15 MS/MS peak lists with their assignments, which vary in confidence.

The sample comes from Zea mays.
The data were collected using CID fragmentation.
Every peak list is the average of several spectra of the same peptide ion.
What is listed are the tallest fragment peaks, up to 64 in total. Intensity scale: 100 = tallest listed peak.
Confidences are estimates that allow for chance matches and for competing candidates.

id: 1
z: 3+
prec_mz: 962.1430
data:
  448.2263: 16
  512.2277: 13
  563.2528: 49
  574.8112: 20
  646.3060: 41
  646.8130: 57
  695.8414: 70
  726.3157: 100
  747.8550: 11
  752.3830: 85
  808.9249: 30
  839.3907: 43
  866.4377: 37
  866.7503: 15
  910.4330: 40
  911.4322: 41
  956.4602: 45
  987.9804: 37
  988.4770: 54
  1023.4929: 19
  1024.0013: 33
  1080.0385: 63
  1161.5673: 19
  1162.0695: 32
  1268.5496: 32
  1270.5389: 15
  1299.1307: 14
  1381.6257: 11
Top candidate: STHSLLEHTDVAVLLDNEAIYDIC[+57.0215]R
Conf.: 90%
Modified residues: carbamidomethylation on C24
Peak identities: 448.23 -> y3 | 563.25 -> y4 | 726.32 -> y5 | 839.39 -> y6 | 910.43 -> y7 | 1268.55 -> y10 | 1381.63 -> y11 | 747.86 -> y12^2+ | 646.31 -> b12^2+ | 695.84 -> b13^2+ | 752.38 -> b14^2+ | 808.92 -> b15^2+ | 866.44 -> b16^2+ | 987.98 -> b18^2+ | 1023.49 -> b19^2+ | 1080.04 -> b20^2+ | 1161.57 -> b21^2+ | 988.48 -> b9-H2O | 956.46 -> p-NH3^3+ | 646.81 -> b12^2+ M+1 | 911.43 -> y7 M+1 | 1024.00 -> b19^2+ M+1 | 1162.07 -> b21^2+ M+1

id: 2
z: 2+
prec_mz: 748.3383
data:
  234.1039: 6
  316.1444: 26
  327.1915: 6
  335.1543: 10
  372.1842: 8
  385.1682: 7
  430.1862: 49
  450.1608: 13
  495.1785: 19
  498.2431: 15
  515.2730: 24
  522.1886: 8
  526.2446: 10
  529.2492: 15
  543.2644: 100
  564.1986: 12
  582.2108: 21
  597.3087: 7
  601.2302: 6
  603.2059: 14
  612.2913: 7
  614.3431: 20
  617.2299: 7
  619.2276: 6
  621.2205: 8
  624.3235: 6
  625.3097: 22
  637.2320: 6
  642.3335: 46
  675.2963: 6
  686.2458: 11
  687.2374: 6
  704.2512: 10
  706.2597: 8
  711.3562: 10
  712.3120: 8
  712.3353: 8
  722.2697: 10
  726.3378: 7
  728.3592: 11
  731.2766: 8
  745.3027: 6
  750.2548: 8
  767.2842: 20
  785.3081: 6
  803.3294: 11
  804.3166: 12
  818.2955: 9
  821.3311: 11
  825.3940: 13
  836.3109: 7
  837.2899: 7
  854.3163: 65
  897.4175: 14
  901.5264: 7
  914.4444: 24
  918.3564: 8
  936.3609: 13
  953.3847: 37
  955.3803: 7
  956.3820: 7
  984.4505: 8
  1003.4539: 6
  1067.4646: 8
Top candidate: SDINIVSNASC[+57.0215]TTN
Conf.: 99%
Modified residues: carbamidomethylation on C11; Source protein: Glyceraldehyde-3-phosphate dehydrogenase 3, cytosolic (GAPC3, Q43247)
Peak identities: 234.10 -> y2 | 335.15 -> y3 | 495.18 -> y4 | 582.21 -> y5 | 767.28 -> y7 | 854.32 -> y8 | 953.38 -> y9 | 316.14 -> b3 | 430.19 -> b4 | 543.26 -> b5 | 642.33 -> b6 | 914.44 -> b9 | 564.20 -> y5-H2O | 750.25 -> y7-NH3 | 836.31 -> y8-H2O | 837.29 -> y8-NH3 | 936.36 -> y9-NH3 | 526.24 -> b5-NH3 | 624.32 -> b6-H2O | 625.31 -> b6-NH3 | 711.36 -> b7-H2O | 712.34 -> b7-NH3 | 825.39 -> b8-H2O | 897.42 -> b9-NH3 | 984.45 -> b10-NH3 | 515.27 -> a5 | 614.34 -> a6 | 327.19 -> internal-NIV | 372.18 -> internal-VSNA | 450.16 -> internal-SC[+57.0215]TT

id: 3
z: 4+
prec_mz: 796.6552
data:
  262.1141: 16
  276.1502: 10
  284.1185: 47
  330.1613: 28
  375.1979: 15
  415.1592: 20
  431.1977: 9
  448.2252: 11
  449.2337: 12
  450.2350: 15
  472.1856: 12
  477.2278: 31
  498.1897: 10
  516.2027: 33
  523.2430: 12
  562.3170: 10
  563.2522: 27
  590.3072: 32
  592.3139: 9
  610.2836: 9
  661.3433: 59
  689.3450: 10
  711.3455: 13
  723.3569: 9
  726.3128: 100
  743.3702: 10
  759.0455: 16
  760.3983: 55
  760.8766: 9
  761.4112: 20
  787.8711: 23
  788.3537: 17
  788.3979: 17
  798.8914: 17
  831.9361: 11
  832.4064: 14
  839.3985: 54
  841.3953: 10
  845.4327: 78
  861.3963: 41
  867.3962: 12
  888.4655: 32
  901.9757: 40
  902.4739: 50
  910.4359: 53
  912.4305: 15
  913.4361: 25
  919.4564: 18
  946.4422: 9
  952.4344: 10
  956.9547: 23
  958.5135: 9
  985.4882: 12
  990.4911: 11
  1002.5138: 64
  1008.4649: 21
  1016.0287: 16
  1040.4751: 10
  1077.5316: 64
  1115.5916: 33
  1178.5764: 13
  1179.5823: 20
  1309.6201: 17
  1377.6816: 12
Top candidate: SVLSTHSLLEHTDVAVLLDNEAIYDIC[+57.0215]R
Conf.: 90%
Modified residues: carbamidomethylation on C27
Peak identities: 448.23 -> y3 | 563.25 -> y4 | 726.31 -> y5 | 839.40 -> y6 | 910.44 -> y7 | 990.49 -> y17^2+ | 845.43 -> b16^2+ | 901.98 -> b17^2+ | 958.51 -> b18^2+ | 1016.03 -> b19^2+ | 431.20 -> y3-NH3 | 788.40 -> y13-H2O^2+ | 477.23 -> internal-EAIY | 902.47 -> b17^2+ M+1

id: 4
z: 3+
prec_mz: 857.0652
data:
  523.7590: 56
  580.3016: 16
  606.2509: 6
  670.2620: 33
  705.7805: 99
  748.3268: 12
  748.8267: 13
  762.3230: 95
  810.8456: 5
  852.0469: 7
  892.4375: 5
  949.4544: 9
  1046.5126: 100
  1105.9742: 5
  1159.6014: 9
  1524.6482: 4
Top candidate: SVEMHHETMQEALPGDNVGFNVK
Conf.: 60%
Other candidates: none of these [40%]
Peak identities: 892.44 -> y8 | 949.45 -> y9 | 1046.51 -> y10 | 523.76 -> y10^2+ | 1159.60 -> y11 | 580.30 -> y11^2+ | 670.26 -> b11^2+ | 705.78 -> b12^2+ | 762.32 -> b13^2+ | 810.85 -> b14^2+

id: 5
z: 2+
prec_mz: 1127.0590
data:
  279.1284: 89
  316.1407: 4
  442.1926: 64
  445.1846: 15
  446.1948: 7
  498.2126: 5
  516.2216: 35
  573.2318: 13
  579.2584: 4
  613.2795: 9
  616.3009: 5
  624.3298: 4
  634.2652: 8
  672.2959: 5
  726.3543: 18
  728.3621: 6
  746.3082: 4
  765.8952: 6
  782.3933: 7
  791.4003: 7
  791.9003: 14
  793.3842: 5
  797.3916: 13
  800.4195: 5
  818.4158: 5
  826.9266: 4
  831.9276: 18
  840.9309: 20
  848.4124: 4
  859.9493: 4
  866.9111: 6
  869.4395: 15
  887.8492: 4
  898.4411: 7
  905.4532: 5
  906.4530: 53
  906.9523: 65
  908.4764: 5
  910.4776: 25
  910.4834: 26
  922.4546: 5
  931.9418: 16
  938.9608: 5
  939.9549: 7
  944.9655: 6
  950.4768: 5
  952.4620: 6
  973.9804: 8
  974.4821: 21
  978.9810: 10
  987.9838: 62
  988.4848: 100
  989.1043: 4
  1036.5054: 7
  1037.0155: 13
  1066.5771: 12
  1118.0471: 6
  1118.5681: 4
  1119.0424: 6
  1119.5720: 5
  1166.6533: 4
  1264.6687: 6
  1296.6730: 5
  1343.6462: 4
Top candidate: SDLEAPIAIRPTSETVMYPY
Conf.: 99%
Modified residues: none
Peak identities: 279.13 -> y2 | 442.19 -> y3 | 573.23 -> y4 | 672.30 -> y5 | 869.44 -> y15^2+ | 316.14 -> b3 | 445.18 -> b4 | 516.22 -> b5 | 613.28 -> b6 | 726.35 -> b7 | 797.39 -> b8 | 910.48 -> b9 | 1066.58 -> b10 | 1264.67 -> b12 | 791.40 -> b15^2+ | 840.93 -> b16^2+ | 906.45 -> b17^2+ | 987.98 -> b18^2+ | 1036.51 -> b19^2+ | 498.21 -> b5-H2O | 624.33 -> b12-NH3^2+ | 782.39 -> b15-H2O^2+ | 831.93 -> b16-H2O^2+ | 978.98 -> b18-H2O^2+ | 1118.05 -> p-H2O^2+ | 446.19 -> b4 M+1 | 906.95 -> b17^2+ M+1 | 988.48 -> b18^2+ M+1 | 1037.02 -> b19^2+ M+1

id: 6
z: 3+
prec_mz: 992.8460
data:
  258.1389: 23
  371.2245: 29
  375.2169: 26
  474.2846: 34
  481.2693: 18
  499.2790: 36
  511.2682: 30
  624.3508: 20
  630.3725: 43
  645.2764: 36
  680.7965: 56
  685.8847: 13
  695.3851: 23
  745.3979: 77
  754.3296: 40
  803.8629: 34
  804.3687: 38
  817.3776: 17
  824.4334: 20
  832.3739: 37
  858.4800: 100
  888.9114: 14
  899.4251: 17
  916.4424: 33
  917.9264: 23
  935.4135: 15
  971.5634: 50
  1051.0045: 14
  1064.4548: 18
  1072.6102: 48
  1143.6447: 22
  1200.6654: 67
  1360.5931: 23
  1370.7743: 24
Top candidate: SAVLQGC[+57.0215]TVEDEAFVGIGATLLDGVVVEK
Conf.: 99%
Modified residues: carbamidomethylation on C7
Peak identities: 375.22 -> y3 | 474.28 -> y4 | 630.37 -> y6 | 745.40 -> y7 | 858.48 -> y8 | 971.56 -> y9 | 1072.61 -> y10 | 1143.64 -> y11 | 1200.67 -> y12 | 1370.77 -> y14 | 685.88 -> y14^2+ | 258.14 -> b3 | 371.22 -> b4 | 499.28 -> b5 | 817.38 -> b8 | 916.44 -> b9 | 1360.59 -> b13 | 481.27 -> b5-H2O

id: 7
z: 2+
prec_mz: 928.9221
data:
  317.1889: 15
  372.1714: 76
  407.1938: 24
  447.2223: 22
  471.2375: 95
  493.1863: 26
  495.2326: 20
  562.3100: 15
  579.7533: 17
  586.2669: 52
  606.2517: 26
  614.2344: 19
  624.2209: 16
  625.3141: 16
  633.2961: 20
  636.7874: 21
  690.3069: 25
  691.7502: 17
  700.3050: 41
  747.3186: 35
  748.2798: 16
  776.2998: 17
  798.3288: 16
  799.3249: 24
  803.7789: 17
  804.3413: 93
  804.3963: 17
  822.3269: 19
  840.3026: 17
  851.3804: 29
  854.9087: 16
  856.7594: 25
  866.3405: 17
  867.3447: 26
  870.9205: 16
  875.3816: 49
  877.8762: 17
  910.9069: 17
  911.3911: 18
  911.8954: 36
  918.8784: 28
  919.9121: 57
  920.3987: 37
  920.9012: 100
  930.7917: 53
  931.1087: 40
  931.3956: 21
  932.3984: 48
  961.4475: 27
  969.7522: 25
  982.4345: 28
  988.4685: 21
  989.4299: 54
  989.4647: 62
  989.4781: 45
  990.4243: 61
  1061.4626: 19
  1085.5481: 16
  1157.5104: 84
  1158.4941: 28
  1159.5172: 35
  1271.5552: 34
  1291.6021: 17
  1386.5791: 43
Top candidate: [+42.0106]-SLEVDNPAGGAGGGGESANR
Conf.: 99%
Modified residues: acetylation on the N-terminus
Peak identities: 447.22 -> y4 | 633.30 -> y6 | 690.31 -> y7 | 747.32 -> y8 | 804.34 -> y9 | 875.38 -> y10 | 932.40 -> y11 | 989.43 -> y12 | 1157.51 -> y14 | 1271.56 -> y15 | 1386.58 -> y16 | 372.17 -> b3 | 471.24 -> b4 | 586.27 -> b5 | 700.31 -> b6 | 982.43 -> b10 | 799.32 -> y18-NH3^2+ | 851.38 -> b8-NH3 | 919.91 -> p-H2O^2+ | 920.40 -> p-NH3^2+ | 990.42 -> y12 M+1

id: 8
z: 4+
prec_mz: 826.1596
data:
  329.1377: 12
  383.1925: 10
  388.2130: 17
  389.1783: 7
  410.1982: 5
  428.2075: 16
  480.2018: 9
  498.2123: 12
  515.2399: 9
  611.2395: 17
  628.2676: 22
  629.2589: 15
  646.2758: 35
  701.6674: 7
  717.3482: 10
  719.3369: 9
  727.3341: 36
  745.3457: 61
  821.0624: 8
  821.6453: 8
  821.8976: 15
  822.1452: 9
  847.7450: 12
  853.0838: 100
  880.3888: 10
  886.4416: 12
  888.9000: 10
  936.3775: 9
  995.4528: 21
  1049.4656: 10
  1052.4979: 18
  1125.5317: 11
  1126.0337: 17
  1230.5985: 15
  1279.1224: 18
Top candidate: QEAVSMVPPLFLNVQPDHHILDMC[+57.0215]AAPGSK
Conf.: 90%
Modified residues: carbamidomethylation on C24
Peak identities: 388.21 -> y4 | 936.38 -> y9 | 1049.47 -> y10 | 888.90 -> y16^2+ | 995.45 -> y18^2+ | 701.67 -> y19^3+ | 1125.53 -> y20^2+ | 1230.60 -> y22^2+ | 1279.12 -> y23^2+ | 853.08 -> y23^3+ | 329.14 -> b3 | 428.21 -> b4 | 515.24 -> b5 | 646.28 -> b6 | 745.35 -> b7 | 1052.50 -> b29^3+ | 880.39 -> y16-NH3^2+ | 410.20 -> b4-H2O | 498.21 -> b5-NH3 | 628.27 -> b6-H2O | 629.26 -> b6-NH3 | 727.33 -> b7-H2O | 717.35 -> a7 | 821.65 -> p-H2O^4+ | 821.90 -> p-NH3^4+ | 389.18 -> internal-AVSM | 822.15 -> p-NH3^4+ M+1 | 1126.03 -> y20^2+ M+1

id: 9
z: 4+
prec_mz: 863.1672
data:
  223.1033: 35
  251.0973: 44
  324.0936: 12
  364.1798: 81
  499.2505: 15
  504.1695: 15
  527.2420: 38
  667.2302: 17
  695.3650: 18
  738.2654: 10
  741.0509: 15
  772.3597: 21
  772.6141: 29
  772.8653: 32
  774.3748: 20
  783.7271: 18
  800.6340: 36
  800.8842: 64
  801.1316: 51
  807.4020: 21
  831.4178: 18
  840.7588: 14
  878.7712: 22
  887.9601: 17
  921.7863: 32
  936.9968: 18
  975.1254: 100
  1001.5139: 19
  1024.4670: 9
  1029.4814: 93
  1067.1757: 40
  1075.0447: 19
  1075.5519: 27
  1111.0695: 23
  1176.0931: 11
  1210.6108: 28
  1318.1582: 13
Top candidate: SYLYC[+57.0215]EDVAEAFEVILHHGEVGHVYNIGTK
Conf.: 90%
Modified residues: carbamidomethylation on C5
Peak identities: 695.37 -> y6 | 774.37 -> y14^2+ | 937.00 -> y17^2+ | 1001.51 -> y18^2+ | 1075.04 -> y19^2+ | 783.73 -> y21^3+ | 1210.61 -> y22^2+ | 807.40 -> y22^3+ | 878.77 -> y24^3+ | 921.79 -> y25^3+ | 975.13 -> y26^3+ | 1029.48 -> y27^3+ | 772.36 -> y27^4+ | 1067.18 -> y28^3+ | 800.63 -> y28^4+ | 251.10 -> b2 | 364.18 -> b3 | 527.24 -> b4 | 223.10 -> a2 | 499.25 -> a4 | 324.09 -> internal-YC[+57.0215] | 504.17 -> internal-C[+57.0215]EDV | 772.61 -> y27^4+ M+1 | 772.87 -> y27^4+ M+2 | 800.88 -> y28^4+ M+1 | 801.13 -> y28^4+ M+2 | 1075.55 -> y19^2+ M+1

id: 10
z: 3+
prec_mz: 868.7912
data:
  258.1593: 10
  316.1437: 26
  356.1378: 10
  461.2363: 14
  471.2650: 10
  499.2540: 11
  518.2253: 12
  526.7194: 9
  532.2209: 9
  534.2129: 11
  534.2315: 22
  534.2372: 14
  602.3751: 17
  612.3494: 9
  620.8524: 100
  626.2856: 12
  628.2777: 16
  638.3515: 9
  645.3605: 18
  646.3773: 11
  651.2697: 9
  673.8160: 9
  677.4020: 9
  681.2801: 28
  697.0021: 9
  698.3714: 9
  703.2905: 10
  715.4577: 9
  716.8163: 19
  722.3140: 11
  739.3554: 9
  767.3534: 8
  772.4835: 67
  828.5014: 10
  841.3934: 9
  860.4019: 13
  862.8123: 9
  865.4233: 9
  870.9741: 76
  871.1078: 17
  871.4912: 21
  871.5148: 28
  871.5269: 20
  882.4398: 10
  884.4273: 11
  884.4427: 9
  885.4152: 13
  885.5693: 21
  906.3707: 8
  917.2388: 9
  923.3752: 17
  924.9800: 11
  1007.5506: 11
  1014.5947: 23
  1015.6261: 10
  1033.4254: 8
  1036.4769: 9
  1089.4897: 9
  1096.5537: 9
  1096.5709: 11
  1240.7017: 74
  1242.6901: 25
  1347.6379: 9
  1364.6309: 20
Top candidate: SLDMSFNQINTLPEEIGLATALVK
Conf.: 99%
Modified residues: none
Peak identities: 602.38 -> y6 | 715.46 -> y7 | 772.48 -> y8 | 885.57 -> y9 | 1014.59 -> y10 | 1240.70 -> y12 | 620.85 -> y12^2+ | 677.40 -> y13^2+ | 316.14 -> b3 | 534.23 -> b5 | 681.28 -> b6 | 923.38 -> b8 | 1036.48 -> b9 | 1364.63 -> b12 | 612.35 -> y12-NH3^2+ | 906.37 -> b8-NH3 | 1347.64 -> b12-NH3 | 356.14 -> internal-PEE

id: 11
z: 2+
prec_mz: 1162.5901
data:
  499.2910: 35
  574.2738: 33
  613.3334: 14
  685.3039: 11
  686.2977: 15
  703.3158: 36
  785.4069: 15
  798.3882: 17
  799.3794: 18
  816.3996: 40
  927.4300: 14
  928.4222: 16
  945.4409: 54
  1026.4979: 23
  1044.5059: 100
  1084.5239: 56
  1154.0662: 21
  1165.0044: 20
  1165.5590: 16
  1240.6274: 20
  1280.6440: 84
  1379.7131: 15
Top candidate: STATNVEIEVPVPSDATNPNIR
Conf.: 90%
Modified residues: none
Peak identities: 499.29 -> y4 | 613.33 -> y5 | 1084.52 -> y10 | 1280.64 -> y12 | 1379.71 -> y13 | 574.27 -> b6 | 703.32 -> b7 | 816.40 -> b8 | 945.44 -> b9 | 1044.51 -> b10 | 1240.63 -> b12 | 685.30 -> b7-H2O | 798.39 -> b8-H2O | 799.38 -> b8-NH3 | 927.43 -> b9-H2O | 928.42 -> b9-NH3 | 1026.50 -> b10-H2O | 1154.07 -> p-NH3^2+

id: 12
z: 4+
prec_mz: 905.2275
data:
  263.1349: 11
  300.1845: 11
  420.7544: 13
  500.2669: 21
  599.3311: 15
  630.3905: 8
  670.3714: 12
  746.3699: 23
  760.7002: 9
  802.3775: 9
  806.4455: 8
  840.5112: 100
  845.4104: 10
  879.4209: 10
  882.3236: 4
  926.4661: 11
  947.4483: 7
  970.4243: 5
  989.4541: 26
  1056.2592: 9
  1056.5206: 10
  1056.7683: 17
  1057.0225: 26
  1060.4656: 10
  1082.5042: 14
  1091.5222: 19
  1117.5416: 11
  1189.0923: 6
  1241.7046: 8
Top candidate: SLVEAVADNC[+57.0215]PEAFIHIISNPVNSTVPIAAEVLK
Conf.: 60%
Other candidates: none of these [40%]
Peak identities: 630.39 -> y6 | 840.51 -> y8 | 420.75 -> y8^2+ | 1241.70 -> y12 | 300.18 -> b3 | 500.27 -> b5 | 599.33 -> b6 | 670.37 -> b7 | 1189.09 -> b22^2+ | 1082.50 -> b20-NH3^2+

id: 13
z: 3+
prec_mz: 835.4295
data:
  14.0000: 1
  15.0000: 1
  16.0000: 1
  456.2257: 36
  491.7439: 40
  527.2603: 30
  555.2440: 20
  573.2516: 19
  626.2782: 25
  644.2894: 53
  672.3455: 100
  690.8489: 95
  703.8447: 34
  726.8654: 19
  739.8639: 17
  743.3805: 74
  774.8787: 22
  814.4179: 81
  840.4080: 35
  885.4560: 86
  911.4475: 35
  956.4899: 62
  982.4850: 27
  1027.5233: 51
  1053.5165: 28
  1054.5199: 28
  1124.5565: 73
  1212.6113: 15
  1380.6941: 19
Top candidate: SVGSGGGAAPVAAAAPAGGAAAAAAPAVEEK
Conf.: 90%
Modified residues: none; Source protein: Large ribosomal subunit protein P1 (RPP1A, P52855)
Peak identities: 672.35 -> y6 | 743.38 -> y7 | 814.42 -> y8 | 885.46 -> y9 | 956.49 -> y10 | 1027.52 -> y11 | 1212.61 -> y14 | 1380.69 -> y16 | 690.85 -> y16^2+ | 573.25 -> b8 | 644.29 -> b9 | 840.41 -> b11 | 911.45 -> b12 | 982.49 -> b13 | 1053.52 -> b14 | 1124.56 -> b15 | 555.24 -> b8-H2O | 626.28 -> b9-H2O | 1054.52 -> b14 M+1

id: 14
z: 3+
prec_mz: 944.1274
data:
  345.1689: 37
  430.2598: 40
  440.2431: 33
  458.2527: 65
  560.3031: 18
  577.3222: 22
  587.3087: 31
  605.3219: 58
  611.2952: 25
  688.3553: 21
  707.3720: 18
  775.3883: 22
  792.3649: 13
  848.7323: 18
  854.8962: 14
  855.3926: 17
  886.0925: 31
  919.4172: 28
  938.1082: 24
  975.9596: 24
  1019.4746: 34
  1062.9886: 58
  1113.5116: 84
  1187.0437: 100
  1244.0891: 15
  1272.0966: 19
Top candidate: SSLGLFTSSLEDAMGIAQHHDAVSGTAK
Conf.: 90%
Modified residues: none
Peak identities: 611.30 -> y12^2+ | 854.90 -> y17^2+ | 919.42 -> y18^2+ | 975.96 -> y19^2+ | 1019.47 -> y20^2+ | 1062.99 -> y21^2+ | 1113.51 -> y22^2+ | 1187.04 -> y23^2+ | 1272.10 -> y25^2+ | 886.09 -> y26^3+ | 345.17 -> b4 | 458.25 -> b5 | 605.32 -> b6 | 440.24 -> b5-H2O | 587.31 -> b6-H2O | 688.36 -> b7-H2O | 775.39 -> b8-H2O | 430.26 -> a5 | 577.32 -> a6 | 938.11 -> p-H2O^3+ | 855.39 -> y17^2+ M+1

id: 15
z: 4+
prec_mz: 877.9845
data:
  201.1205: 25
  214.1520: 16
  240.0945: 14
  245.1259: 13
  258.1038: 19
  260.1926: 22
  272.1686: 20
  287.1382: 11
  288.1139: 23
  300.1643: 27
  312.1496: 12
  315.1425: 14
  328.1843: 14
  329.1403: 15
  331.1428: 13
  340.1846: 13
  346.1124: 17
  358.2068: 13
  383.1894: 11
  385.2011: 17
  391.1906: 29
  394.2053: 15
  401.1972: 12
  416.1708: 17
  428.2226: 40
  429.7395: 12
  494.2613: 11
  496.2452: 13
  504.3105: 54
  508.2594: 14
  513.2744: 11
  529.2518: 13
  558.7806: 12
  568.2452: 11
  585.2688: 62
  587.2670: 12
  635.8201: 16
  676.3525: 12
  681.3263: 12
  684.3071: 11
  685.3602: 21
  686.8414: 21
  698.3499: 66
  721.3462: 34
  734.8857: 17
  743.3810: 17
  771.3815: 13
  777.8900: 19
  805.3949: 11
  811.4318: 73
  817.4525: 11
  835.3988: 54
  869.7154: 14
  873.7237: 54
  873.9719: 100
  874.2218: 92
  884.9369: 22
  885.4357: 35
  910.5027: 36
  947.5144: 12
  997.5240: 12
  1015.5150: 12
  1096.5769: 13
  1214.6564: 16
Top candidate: QLRDKYVETQQLLLQIAGHKDILEGDPFLK
Conf.: 60%
Other candidates: none of these [40%]
Peak identities: 260.19 -> y2 | 504.31 -> y4 | 676.35 -> y6 | 805.39 -> y7 | 734.89 -> y13^2+ | 947.51 -> y17^2+ | 513.27 -> b4 | 496.25 -> b4-NH3 | 394.21 -> b6-NH3^2+ | 1015.52 -> b8-NH3 | 508.26 -> b8-NH3^2+ | 558.78 -> b9-NH3^2+ | 686.84 -> b11-NH3^2+ | 743.38 -> b12-NH3^2+ | 214.15 -> a2 | 873.72 -> p-NH3^4+ | 358.21 -> internal-PFL | 494.26 -> internal-HKDI | 873.97 -> p-NH3^4+ M+1 | 874.22 -> p-NH3^4+ M+2